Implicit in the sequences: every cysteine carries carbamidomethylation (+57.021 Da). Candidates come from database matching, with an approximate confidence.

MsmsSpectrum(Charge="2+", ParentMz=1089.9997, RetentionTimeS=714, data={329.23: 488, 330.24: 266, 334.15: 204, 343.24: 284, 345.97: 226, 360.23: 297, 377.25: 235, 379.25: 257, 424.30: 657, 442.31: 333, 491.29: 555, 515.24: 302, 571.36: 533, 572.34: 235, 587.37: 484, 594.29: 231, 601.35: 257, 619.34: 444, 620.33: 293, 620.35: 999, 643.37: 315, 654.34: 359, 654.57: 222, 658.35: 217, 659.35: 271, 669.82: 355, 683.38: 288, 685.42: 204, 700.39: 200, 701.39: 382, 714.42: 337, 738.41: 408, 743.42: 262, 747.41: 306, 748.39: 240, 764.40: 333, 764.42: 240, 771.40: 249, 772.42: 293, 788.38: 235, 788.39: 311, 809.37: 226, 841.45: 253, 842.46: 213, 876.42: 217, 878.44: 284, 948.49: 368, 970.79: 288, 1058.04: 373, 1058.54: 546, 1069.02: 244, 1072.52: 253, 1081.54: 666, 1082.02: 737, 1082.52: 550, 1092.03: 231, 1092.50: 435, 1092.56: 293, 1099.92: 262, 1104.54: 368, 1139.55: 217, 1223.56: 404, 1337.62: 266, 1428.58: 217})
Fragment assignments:
343.24: b4
360.23: y3-NH3
377.25: y3
424.30: b5-H2O
442.31: b5
491.29: y4
571.36: b6
572.34: b6 13C
601.35: y5-H2O
619.34: y5
683.38: b7-NH3
700.39: b7
743.42: a8
747.41: y6
771.40: b8
842.46: b9
876.42: y7
1223.56: y10
1337.62: y11
Peptide call: GAITVEEAANM(+15.99)EAEQQNETK
Match confidence: 90%
Could also be: nothing close
Precursor mass error: +4.7 ppm | Matched intensity: 29% | Bonds covered: 12 of 19 | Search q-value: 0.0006 | Order taken from the database: G1-T4, M11-A13, E18-K20

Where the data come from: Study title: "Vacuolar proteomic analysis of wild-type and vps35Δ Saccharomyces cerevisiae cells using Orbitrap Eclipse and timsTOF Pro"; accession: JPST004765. Material from Saccharomyces cerevisiae was analysed. Conditions of this sample: strain: BY4741; material: isolated vacuoles; genotype: vps35 deletion; time: stationary phase. Digest: trypsin. Low-resolution MS/MS; allow 0.5 m/z on fragment masses.